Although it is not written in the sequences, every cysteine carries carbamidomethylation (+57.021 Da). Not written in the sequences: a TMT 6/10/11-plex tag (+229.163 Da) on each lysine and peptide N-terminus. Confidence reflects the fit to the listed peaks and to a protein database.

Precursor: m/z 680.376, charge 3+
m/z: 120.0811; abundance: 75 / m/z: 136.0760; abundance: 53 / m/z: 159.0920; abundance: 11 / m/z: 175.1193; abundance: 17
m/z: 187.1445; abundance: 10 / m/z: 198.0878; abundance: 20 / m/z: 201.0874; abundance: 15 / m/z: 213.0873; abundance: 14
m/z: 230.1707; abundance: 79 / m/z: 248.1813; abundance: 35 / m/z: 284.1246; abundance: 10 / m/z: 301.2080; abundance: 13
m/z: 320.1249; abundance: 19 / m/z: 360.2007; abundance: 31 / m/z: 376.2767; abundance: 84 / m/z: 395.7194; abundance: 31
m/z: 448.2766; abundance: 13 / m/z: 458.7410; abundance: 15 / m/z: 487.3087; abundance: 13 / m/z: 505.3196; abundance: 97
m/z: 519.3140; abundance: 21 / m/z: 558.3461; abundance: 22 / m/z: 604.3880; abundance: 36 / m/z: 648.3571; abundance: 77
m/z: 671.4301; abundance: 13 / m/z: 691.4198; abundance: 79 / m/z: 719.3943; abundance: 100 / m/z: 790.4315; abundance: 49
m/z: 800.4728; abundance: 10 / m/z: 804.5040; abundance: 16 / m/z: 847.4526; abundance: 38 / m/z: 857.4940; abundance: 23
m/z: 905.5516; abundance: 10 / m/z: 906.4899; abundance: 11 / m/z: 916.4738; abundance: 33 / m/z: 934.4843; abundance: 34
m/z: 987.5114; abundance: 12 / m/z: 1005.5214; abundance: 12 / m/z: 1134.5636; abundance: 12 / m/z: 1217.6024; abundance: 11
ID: AFAEAAGSAETLSVEK
Confidence in the match: 99%
Next best: none in contention
Molecular formula: C84[13C]8H149N19[15N]2O30
Theoretical neutral mass: 2038.0988 Da
Matched intensity: 74%
Bond coverage: 15 of 15
Measured neutral mass: 2038.106 Da
Order not shown by the fragments: none
Fragment ions: 120.0811 Imm-F | 201.0874 int AE | 230.1707 tag ion | 301.2080 b(1) | 376.2767 y(1) | 448.2766 b(2) | 487.3087 y(2)-H2O | 505.3196 y(2) | 519.3140 b(3) | 604.3880 y(3) | 648.3571 b(4) | 691.4198 y(4) | 719.3943 b(5) | 790.4315 b(6) | 804.5040 y(5) | 847.4526 b(7) | 905.5516 y(6) | 906.4899 a(8) | 916.4738 b(8)-H2O | 934.4843 b(8) | 987.5114 b(9)-H2O | 1005.5214 b(9) | 1134.5636 b(10) | 1217.6024 b(11)-H2O

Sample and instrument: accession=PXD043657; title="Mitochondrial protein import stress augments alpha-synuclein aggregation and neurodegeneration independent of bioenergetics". The specimen is from Mus musculus. Mouse model of Parkinson disease expressing A53T alpha-synuclein was compared with the same model carrying a mild mitochondrial protein import clogger (Ant1 mutant). Detergent-insoluble fractions of spinal cord were analysed by TMT proteomics to find co-aggregating mitochondrial proteins. Conditions of this sample: material: spinal cord, Triton X-100 insoluble fraction; extract: 0.5% Triton X-100 insoluble fraction. Digestion of the proteins employed trypsin. Instrument: Orbitrap Fusion Lumos.